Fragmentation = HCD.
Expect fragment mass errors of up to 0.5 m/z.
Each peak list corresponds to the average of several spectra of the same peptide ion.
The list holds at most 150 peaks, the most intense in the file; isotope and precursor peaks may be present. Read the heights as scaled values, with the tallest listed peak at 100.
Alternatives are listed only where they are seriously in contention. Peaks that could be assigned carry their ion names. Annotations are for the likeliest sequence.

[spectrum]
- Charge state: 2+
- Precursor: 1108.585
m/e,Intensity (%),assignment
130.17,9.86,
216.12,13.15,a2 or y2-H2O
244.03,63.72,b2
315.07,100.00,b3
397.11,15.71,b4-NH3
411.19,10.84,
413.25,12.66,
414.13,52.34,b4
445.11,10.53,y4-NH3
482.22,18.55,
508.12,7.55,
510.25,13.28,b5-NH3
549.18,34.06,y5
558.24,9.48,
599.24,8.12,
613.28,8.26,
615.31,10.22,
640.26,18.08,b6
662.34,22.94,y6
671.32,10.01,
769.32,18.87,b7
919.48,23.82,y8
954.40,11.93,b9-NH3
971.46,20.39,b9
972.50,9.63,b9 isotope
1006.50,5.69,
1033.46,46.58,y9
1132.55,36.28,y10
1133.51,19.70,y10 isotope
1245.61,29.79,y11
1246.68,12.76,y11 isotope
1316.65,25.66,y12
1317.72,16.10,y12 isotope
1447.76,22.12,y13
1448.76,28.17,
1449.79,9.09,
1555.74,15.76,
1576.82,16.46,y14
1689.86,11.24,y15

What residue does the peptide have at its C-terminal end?
That is lysine (K).

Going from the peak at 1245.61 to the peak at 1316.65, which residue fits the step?
The gap is 71.04, which matches alanine (A), residue mass 71.04.

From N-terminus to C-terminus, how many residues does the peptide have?
20 residues long.

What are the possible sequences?
NEAVLLEMALVNWAISEVSK
Confidence in the match: 99%
Not ruled out: nothing close

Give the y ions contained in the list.
y5, y6, y8, y9, y10, y11, y12, y13, y14 and y15.

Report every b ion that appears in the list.
b2, b3, b4, b6, b7 and b9.

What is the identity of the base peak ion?
m/z 315.07, ion b3, the first 3 residues (NEA), charge 1+.